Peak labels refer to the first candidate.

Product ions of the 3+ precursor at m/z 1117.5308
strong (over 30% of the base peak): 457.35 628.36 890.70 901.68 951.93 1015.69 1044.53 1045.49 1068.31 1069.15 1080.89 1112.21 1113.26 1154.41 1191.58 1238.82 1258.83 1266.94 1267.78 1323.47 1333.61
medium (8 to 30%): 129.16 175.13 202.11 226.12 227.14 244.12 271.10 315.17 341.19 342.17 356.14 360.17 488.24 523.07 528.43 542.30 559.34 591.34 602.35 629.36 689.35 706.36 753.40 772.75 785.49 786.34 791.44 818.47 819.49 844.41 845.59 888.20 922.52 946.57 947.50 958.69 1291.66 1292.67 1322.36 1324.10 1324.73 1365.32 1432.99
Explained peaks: 175.13: y(1) | 591.34: y(5) | 706.36: y(6) | 819.49: y(7) | 947.50: y(8) | 1044.53: y(9) | 523.07: y(9)++ | 1191.58: y(10) | 888.20: y(22)+++ | 542.30: b(4) | 689.35: b(5) | 818.47: b(6) | 946.57: b(7) | 602.35: b(9)++ | 901.68: b(14)++ | 1080.89: b(17)++ | 1154.41: b(18)++ | 1323.47: b(21)++ | 129.16: a(1) | 1266.94: b(20)++ or y(21)++ | 1045.49: y(9) iso1
Call: RQQEFEQKEEVLQELNMFPQLDDEATR (90%)
PTMs: none
Chemical formula: C143H224N40O51S
Precursor error: -5.3 ppm
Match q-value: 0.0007
Source protein: Guanine nucleotide-binding protein-like 3-like protein (Gnl3l, Q6PGG6)
Precursor neutral mass: 3349.571 Da
Residues the ladder does not order: R1-E4, K8-E9, E10-E14, L15-M17, D23-T26

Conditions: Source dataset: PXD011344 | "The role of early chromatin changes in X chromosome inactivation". Sample species: Mus musculus. Proteolysis: trypsin. Mass spectrometer: Orbitrap Fusion. Fragmentation method: HCD. Fragment tolerance: 0.5 m/z.